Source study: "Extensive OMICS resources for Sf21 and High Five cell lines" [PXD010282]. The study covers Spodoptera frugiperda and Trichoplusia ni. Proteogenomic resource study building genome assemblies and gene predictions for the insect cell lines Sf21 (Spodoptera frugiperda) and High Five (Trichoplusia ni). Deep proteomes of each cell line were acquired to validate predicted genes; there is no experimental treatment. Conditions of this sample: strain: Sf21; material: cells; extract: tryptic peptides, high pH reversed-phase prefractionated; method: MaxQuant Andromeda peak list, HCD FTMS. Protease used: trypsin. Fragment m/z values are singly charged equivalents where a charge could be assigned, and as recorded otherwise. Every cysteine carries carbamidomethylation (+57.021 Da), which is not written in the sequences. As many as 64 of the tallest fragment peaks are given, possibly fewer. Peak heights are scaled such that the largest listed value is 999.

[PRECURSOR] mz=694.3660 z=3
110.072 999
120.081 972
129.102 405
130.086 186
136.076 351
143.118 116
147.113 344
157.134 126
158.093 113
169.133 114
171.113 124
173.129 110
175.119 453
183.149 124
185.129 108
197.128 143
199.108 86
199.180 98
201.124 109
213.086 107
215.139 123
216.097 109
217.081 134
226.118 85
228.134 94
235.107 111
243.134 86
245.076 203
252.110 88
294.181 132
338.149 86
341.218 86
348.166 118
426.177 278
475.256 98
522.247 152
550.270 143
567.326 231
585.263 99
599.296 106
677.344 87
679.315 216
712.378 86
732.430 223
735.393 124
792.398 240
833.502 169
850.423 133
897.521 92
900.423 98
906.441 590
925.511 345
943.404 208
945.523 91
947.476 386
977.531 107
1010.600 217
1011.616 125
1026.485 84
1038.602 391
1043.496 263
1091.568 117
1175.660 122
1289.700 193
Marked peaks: imm H (110.072) | imm F (120.081) | internal-AI-CO (157.134) | y1-NH3 (158.093) | internal-LS-CO (173.129) | y1 (175.119) | internal-AI (185.129) | internal-LS (201.124) | internal-IE-CO (215.139) | internal-NI (228.134) | internal-IE (243.134) | internal-HN (252.110) | y8²⁺ (522.247) | y4 (550.270) | b5 (567.326) | y5 (679.315) | y6 (792.398) | a9 (897.521) | y7 (906.441) | b9 (925.511) | a10 (1010.600) | y8-NH3 (1026.485) | b10 (1038.602) | y8 (1043.496) | b11 (1175.660) | b12 (1289.700)
Ranked matches:
1. REPAILSSALHNIENNFR | 0.90
PTMs: none | Formula: C90H145N29O28 | Error: -2.5 ppm | Matched intensity: 53% | Bonds covered: 8 of 17 | Order not fixed by the main ion series: R1-I5, L6-A9, N15-F17